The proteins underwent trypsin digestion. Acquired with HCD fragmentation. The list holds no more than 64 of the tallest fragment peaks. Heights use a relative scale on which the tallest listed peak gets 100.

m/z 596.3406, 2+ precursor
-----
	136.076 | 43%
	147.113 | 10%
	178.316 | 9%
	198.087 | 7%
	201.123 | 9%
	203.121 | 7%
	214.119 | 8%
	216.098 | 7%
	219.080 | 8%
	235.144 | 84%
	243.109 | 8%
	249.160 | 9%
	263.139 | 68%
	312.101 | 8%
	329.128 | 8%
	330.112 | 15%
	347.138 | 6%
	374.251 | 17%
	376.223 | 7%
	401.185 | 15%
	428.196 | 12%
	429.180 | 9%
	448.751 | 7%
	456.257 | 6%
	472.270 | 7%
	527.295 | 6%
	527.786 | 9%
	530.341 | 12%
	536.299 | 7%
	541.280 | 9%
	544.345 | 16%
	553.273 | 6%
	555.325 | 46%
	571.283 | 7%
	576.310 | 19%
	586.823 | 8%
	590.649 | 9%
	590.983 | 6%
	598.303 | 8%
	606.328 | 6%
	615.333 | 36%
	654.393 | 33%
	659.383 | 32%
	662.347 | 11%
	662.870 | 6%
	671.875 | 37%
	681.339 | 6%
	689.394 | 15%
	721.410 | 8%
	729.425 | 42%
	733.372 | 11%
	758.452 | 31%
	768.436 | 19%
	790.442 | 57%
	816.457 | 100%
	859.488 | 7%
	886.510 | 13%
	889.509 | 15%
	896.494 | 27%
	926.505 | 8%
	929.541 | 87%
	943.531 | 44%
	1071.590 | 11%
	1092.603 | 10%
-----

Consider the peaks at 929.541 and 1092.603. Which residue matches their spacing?
The spacing of 163.062 matches tyrosine (Y), whose residue mass is 163.063.

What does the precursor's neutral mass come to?
Take the m/z, subtract 1.00728, multiply what remains by 2, and you get 1190.667 Da.

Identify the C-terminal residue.
K, that is, lysine.

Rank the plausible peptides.
VYLSGQGGALVK
Conf.: almost certain

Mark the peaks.
136.076 (immonium Y) | 147.113 (y1) | 235.144 (a2) | 243.109 (int. GQG) | 263.139 (b2) | 376.223 (b3) | 544.345 (y6) | 729.425 (y8) | 816.457 (y9) | 929.541 (y10) | 1092.603 (y11)